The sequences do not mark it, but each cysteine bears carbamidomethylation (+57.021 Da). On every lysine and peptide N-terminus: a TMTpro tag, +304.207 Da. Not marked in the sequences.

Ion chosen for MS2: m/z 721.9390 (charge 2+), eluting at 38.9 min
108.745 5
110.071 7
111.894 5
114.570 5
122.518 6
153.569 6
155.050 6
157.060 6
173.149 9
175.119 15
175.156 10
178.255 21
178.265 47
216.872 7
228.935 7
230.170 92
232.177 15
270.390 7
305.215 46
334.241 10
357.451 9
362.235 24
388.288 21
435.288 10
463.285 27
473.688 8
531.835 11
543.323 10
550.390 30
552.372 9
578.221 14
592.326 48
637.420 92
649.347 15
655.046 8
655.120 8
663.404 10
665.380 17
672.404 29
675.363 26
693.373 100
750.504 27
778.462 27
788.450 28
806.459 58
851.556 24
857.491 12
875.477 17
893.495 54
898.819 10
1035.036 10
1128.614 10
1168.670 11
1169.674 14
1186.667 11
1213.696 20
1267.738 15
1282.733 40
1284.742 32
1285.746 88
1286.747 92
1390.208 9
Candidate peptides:
* GTETISKV 0.99
Mods: only the fixed ones; Chemical formula: C51[13C]14H113N11[15N]4O20; Calculated monoisotopic mass: 1441.8637 Da; Mass error: -0.2 ppm; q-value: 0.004; Protein: Peptidyl-prolyl cis-trans isomerase FKBP3 (Fkbp3, Q62446); Taxon: Mus musculus; Measured neutral mass: 1441.863 Da; Residues the ladder does not order: none
Peak identities:
| m/z | ion |
|---|---|
| 305.215 | cleaved tag |
| 334.241 | a1 |
| 362.235 | b1 |
| 435.288 | a2 |
| 463.285 | b2 |
| 550.390 | y2 |
| 592.326 | b3 |
| 637.420 | y3 |
| 663.404 | b7 2+ |
| 665.380 | a4 |
| 675.363 | b4-H2O |
| 693.373 | b4 |
| 750.504 | y4 |
| 778.462 | a5 |
| 788.450 | b5-H2O |
| 806.459 | b5 |
| 851.556 | y5 |
| 875.477 | b6-H2O |
| 893.495 | b6 |

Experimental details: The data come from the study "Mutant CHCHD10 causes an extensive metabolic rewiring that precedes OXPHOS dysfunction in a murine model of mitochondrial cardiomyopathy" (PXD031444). organism=Mus musculus. The sample: material: heart. Proteolysis was carried out with trypsin. Acquisition details: instrument Orbitrap Fusion Lumos, fragmentation HCD.